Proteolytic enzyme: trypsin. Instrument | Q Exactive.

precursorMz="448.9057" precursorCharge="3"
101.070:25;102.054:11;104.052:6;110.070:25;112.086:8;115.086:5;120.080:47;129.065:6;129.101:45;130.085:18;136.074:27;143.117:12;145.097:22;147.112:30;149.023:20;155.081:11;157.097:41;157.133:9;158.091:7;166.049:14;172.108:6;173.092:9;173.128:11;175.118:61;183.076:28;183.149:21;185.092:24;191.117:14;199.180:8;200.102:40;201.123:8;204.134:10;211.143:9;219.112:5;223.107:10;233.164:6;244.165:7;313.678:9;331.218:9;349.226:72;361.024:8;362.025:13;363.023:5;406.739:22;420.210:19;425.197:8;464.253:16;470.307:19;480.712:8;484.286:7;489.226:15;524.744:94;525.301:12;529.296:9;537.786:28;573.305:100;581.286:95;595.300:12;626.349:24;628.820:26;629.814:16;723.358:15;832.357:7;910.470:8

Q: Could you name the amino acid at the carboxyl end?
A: That is arginine (R).

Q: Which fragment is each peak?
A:
y1 +R: 175.118
y4 +PVV: 470.307
y6(2+) +AR: 349.226
y7(2+) +D: 406.739
y8(2+) +D: 464.253
y9(2+) +F: 537.786
y10(2+) +A: 573.305
b2 +AQ: 200.102
y1-NH3: 158.091
y8-NH3: 910.470
y11-NH3(2+): 628.820
b2-NH3: 183.076
a2: 172.108
immonium Q: 101.070
immonium R-NH3: 112.086
immonium F: 120.080

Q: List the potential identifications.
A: AQAFDDARPVVR 99%

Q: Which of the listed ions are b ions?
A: b2.

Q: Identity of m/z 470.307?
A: m/z 470.307 represents y4, namely the last 4 residues (PVVR), charge 1+.